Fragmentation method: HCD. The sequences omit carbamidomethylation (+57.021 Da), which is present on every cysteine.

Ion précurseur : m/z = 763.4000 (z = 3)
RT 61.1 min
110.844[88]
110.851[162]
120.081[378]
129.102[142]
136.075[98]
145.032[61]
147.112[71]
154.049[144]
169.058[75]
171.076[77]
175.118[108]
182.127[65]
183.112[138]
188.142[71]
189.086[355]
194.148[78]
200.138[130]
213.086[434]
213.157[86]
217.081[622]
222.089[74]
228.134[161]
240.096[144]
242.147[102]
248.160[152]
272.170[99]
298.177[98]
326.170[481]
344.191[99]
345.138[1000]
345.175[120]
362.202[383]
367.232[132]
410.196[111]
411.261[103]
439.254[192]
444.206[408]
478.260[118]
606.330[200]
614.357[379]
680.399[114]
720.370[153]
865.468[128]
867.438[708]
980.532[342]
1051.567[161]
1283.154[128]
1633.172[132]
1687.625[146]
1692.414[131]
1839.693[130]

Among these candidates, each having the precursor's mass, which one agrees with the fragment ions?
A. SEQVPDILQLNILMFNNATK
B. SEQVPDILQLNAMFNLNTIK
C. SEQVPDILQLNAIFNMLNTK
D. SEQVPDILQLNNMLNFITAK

C, SEQVPDILQLNAIFNMLNTK. The b and y ions that match come to 6 for A, 6 for B, 11 for C and 5 for D.

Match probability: 0.99
What each peak is:
m/z 120.081: imm F
m/z 129.102: y1-H2O
m/z 147.112: y1
m/z 189.086: a2
m/z 200.138: int(QV-CO)
m/z 213.086: int(PD)
m/z 217.081: b2
m/z 228.134: int(QV)
m/z 242.147: int(LQ)
m/z 248.160: y2
m/z 326.170: int(PDI)
m/z 344.191: y3-H2O
m/z 345.138: b3
m/z 345.175: y3-NH3
m/z 362.202: y3
m/z 439.254: int(PDIL)
m/z 444.206: b4
m/z 606.330: y5
m/z 680.399: int(PDILQL)
m/z 720.370: y6
m/z 865.468: y15-H2O²⁺
m/z 867.438: y7
m/z 980.532: y8
m/z 1051.567: y9